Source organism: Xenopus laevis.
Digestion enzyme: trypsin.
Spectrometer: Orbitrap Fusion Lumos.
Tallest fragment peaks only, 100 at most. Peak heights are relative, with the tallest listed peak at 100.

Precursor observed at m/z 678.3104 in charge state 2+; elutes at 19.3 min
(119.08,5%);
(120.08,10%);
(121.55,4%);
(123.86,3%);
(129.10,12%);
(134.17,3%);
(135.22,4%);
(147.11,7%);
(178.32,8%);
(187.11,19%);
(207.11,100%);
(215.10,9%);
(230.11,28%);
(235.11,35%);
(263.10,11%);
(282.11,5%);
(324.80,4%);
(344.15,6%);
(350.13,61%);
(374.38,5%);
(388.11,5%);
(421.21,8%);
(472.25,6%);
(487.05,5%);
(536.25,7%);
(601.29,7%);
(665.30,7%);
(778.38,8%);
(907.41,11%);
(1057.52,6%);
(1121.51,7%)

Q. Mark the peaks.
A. 120.08 [imm(F)], 129.10 [y1-H2O], 147.11 [y1], 187.11 [internal DV-CO], 207.11 [a2], 215.10 [internal DV], 235.11 [b2], 263.10 [internal FD], 344.15 [internal DVE], 350.13 [b3], 472.25 [y4-CH4SO], 536.25 [y4], 601.29 [y5-CH4SO], 665.30 [y5], 778.38 [y6], 907.41 [y7], 1057.52 [y9-CH4SO], 1121.51 [y9]

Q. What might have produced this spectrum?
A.
1) SFDVELENM[Oxidation]QK: confident, 99%

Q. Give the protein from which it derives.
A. Nuclear pore complex protein Nup214 (nup214.L, Q9PVZ2), residues 907 to 917 (not unique: other genes encoding it, 1).

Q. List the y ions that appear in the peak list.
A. y1, y4, y5, y6, y7 and y9.

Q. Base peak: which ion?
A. The signal at m/z 207.11 corresponds to a2, namely the first 2 residues (SF), charge 1+, minus CO.